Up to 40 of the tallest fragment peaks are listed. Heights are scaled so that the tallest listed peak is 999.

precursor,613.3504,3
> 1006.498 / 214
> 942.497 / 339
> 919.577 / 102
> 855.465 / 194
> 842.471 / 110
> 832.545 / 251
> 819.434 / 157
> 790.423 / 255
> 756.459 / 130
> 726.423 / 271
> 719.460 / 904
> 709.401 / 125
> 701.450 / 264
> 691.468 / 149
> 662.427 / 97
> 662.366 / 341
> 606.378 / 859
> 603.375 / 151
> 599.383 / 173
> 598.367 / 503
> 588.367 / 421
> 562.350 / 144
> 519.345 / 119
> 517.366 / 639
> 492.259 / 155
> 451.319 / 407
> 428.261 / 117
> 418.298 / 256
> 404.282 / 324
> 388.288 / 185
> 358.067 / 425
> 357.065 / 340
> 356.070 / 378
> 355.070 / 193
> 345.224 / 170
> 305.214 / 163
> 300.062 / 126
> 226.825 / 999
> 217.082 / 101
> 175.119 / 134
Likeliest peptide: (tmtpro)-LTSLLSEQGIM(ox)VAR
Estimated probability: 0.99
Modifications: a TMTpro tag on the N-terminus and oxidation on M11 | Molecular formula: C73[13C]7H141N19[15N]2O25S | Calculated monoisotopic mass: 1837.0304 Da | Matched intensity: 54% | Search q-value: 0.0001 | Observed mass: 1837.029 Da
Peaks accounted for: 175.119 -> y1; 345.224 -> y3; 492.259 -> y4; 662.366 -> y6; 790.423 -> y7; 1006.498 -> y9; 418.298 -> b1; 519.345 -> b2; 606.378 -> b3; 719.460 -> b4; 832.545 -> b5; 919.577 -> b6; 428.261 -> y4-CH4SO; 598.367 -> y6-CH4SO; 726.423 -> y7-CH4SO; 855.465 -> y8-CH4SO; 942.497 -> y9-CH4SO; 588.367 -> b3-H2O; 701.450 -> b4-H2O; 691.468 -> a4; 305.214 -> whole tag

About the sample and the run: The protease used was trypsin. Instrument used: Orbitrap Fusion Lumos.